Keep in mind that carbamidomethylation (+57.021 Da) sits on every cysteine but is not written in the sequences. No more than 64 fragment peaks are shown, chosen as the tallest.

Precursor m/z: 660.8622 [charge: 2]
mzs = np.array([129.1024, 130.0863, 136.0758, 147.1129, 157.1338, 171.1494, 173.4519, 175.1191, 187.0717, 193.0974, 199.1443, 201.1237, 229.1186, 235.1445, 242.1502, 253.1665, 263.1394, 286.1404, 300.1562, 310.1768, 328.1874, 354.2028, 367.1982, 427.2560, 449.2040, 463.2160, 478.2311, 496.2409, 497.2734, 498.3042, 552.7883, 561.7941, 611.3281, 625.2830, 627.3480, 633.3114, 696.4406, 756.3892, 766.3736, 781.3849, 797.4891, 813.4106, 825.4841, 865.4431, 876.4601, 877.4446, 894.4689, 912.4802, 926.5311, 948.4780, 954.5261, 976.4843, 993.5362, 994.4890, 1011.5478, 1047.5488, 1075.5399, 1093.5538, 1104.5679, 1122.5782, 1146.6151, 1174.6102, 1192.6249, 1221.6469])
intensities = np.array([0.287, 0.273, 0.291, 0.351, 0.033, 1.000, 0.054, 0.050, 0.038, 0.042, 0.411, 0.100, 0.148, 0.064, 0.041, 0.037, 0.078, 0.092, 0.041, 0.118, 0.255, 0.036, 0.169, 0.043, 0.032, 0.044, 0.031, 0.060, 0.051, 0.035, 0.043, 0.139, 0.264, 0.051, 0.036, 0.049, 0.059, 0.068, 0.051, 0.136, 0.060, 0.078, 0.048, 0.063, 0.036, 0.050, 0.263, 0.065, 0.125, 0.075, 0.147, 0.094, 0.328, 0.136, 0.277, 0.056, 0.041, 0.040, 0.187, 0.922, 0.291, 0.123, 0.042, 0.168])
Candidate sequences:
#1 VVEVLREEGYK - 99%
Molecular formula: C59H97N15O19 | Precursor mass error: +1.0 ppm | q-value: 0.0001 | Precursor neutral mass: 1319.710 Da
Peak assignments:
m/z 129.10: y1-H2O
m/z 130.09: y1-NH3
m/z 136.08: imm(Y)
m/z 147.11: y1
m/z 171.15: a2
m/z 187.07: internal-EG
m/z 199.14: b2
m/z 201.12: internal-VE-CO
m/z 229.12: internal-VE
m/z 310.18: y2
m/z 328.19: b3
m/z 367.20: y3
m/z 427.26: b4
m/z 478.23: y4-H2O
m/z 496.24: y4
m/z 497.27: y8++
m/z 498.30: internal-EVLR
m/z 552.79: y9-H2O++
m/z 561.79: y9++
m/z 611.33: y10++
m/z 625.28: y5
m/z 696.44: b6
m/z 781.38: y6
m/z 797.49: a7
m/z 825.48: b7
m/z 876.46: y7-H2O
m/z 877.44: y7-NH3
m/z 894.47: y7
m/z 926.53: a8
m/z 954.53: b8
m/z 993.54: y8
m/z 1011.55: b9
m/z 1104.57: y9-H2O
m/z 1122.58: y9
m/z 1146.62: a10
m/z 1174.61: b10
m/z 1221.65: y10

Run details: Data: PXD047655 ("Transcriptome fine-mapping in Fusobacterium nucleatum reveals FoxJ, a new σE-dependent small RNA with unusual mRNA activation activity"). Sample from Fusobacterium nucleatum subsp. nucleatum ATCC 23726. Sample details: strain: ATCC 23726; material: cells; genome: NZ_CP028109.1. The digesting enzyme was trypsin. Data were collected with HCD fragmentation on Orbitrap Fusion.